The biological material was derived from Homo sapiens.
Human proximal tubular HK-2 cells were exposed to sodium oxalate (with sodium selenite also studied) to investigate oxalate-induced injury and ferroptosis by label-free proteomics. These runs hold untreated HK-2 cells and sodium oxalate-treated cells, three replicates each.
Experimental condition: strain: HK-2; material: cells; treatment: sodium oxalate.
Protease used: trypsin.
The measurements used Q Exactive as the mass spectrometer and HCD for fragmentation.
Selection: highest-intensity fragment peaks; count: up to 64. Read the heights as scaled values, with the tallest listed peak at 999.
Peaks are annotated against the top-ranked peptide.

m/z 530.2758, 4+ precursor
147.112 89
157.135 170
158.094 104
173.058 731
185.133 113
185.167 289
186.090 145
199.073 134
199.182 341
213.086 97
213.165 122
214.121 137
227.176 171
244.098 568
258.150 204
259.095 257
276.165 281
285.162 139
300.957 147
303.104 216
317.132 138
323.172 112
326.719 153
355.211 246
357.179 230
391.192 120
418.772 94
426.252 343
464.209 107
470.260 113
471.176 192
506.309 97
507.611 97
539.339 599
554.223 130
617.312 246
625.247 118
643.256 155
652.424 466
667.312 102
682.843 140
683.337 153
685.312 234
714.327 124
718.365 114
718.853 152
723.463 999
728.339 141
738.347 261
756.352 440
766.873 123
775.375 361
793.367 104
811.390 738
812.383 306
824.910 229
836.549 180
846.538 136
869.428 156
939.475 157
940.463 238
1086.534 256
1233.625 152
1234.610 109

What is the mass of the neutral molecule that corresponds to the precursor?
From (m/z − 1.00728) × 4 we get 2117.074 Da.

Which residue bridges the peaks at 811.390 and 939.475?
The peaks are 128.085 apart, matching lysine (K) with residue mass 128.095.

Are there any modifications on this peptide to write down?
No, none.

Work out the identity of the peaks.
147.112	y1
173.058	b2
244.098	b3
258.150	y2-18
317.132	int. NAM
357.179	b4
391.192	y3
470.260	b5
617.312	y9^2
682.843	y10^2
714.327	y5
718.365	y11^2
766.873	y12-17^2
775.375	y12^2
793.367	y6-18
811.390	y6
824.910	y13^2
939.475	y7
1086.534	y8
1233.625	y9

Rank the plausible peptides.
1. DGALLVNAMFFKPHWDEK (99%)

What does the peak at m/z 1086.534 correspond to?
m/z 1086.534 is identified as y8, representing the last 8 residues (FKPHWDEK), charge 1+.

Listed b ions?
b2, b3, b4 and b5.